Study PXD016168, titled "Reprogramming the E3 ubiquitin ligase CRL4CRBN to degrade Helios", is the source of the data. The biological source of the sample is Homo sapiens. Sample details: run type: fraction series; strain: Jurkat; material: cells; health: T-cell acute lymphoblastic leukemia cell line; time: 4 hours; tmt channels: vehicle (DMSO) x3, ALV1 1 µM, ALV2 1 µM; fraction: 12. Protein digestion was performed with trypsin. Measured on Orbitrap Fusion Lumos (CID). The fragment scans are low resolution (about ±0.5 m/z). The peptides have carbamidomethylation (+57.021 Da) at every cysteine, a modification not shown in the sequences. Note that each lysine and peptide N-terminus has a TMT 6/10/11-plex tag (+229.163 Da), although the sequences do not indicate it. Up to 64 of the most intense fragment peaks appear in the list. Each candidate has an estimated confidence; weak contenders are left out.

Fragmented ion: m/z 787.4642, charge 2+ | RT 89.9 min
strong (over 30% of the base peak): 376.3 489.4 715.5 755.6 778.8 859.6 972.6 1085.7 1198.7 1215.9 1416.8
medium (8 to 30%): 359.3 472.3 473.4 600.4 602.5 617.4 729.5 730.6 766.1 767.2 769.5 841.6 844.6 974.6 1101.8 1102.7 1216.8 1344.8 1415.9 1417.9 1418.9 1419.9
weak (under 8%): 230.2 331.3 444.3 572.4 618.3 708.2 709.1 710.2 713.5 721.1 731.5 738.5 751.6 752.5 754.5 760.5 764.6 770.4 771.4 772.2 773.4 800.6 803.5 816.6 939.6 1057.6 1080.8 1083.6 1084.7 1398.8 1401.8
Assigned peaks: 376.3 y1 +K; 489.4 y2 +L; 602.5 y3 +I; 730.6 y4 +Q; 859.6 y5 +E; 974.6 y6 +D; 1102.7 y7 +Q; 1215.9 y8 +L; 359.3 b1 +E; 472.3 b2 +L; 600.4 b3 +Q; 715.5 b4 +D; 844.6 b5 +E; 972.6 b6 +Q; 1085.7 b7 +I; 1198.7 b8 +L; 713.5 y4-17; 841.6 y5-18; 1084.7 y7-18; 331.3 a1; 444.3 a2; 572.4 a3; 816.6 a5; 1057.6 a7; 778.8 p-18^2+; 731.5 y4 iso1; 1216.8 y8 iso1
ID: ELQDEQILK 0.99
Calculated monoisotopic mass: 1572.9129 Da | Error: +0.6 ppm | Explained intensity: 63% | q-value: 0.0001 | Species: Homo sapiens | Precursor neutral mass: 1572.914 Da